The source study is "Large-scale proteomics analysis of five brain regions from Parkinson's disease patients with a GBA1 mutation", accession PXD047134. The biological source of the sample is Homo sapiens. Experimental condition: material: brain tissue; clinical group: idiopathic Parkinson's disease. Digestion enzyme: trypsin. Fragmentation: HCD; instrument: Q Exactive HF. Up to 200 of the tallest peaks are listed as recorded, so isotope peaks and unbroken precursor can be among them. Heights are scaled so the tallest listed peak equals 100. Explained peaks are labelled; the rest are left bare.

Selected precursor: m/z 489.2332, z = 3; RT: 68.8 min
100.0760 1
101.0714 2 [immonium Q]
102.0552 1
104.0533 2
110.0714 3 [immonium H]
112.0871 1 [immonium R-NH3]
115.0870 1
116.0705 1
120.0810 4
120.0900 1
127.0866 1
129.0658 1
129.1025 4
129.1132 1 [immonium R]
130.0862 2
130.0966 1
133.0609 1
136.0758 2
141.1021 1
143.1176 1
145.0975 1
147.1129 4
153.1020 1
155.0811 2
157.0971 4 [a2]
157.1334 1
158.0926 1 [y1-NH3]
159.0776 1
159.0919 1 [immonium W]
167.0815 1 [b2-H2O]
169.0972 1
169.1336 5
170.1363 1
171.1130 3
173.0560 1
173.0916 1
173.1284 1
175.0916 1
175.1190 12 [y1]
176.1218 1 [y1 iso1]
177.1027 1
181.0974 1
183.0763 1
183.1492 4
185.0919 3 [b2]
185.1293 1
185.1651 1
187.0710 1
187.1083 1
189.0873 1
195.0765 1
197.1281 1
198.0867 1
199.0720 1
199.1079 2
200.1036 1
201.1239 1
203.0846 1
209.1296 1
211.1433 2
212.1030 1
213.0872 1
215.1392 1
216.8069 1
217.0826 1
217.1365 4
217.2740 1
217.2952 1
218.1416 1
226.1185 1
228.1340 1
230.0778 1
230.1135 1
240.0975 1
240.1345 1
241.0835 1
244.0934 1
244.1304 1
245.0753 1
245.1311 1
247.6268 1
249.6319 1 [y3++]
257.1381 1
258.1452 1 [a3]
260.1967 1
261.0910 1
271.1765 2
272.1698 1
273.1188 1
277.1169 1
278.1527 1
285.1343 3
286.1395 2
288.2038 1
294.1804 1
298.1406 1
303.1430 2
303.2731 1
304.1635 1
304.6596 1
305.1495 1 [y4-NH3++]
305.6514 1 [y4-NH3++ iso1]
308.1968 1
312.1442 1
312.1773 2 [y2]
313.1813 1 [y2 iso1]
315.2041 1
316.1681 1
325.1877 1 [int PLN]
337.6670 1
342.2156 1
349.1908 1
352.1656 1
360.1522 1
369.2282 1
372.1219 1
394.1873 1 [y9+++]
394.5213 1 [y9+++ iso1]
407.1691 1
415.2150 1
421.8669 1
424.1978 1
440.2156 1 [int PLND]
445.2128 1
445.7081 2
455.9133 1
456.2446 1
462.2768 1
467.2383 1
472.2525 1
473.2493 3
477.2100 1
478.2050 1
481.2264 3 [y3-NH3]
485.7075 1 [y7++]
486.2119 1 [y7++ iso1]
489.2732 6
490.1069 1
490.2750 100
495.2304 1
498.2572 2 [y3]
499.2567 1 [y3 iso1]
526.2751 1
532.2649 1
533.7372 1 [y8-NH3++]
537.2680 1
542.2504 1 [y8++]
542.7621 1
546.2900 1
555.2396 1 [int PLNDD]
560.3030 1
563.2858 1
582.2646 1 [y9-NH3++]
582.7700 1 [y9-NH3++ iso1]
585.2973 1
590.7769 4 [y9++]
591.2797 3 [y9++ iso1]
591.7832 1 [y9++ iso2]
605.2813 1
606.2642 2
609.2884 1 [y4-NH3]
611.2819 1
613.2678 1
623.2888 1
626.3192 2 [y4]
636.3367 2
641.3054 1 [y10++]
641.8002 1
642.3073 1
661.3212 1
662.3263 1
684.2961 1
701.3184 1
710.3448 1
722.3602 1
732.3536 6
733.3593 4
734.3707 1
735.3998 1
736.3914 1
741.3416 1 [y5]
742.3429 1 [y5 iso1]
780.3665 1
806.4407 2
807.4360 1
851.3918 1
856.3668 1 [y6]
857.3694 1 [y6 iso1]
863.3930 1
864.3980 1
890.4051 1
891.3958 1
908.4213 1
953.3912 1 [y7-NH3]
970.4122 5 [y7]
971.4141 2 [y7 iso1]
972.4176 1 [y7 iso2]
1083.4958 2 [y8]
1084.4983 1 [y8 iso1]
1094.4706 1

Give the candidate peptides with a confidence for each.
SPTPLNDDQWHR (confidence 0.99)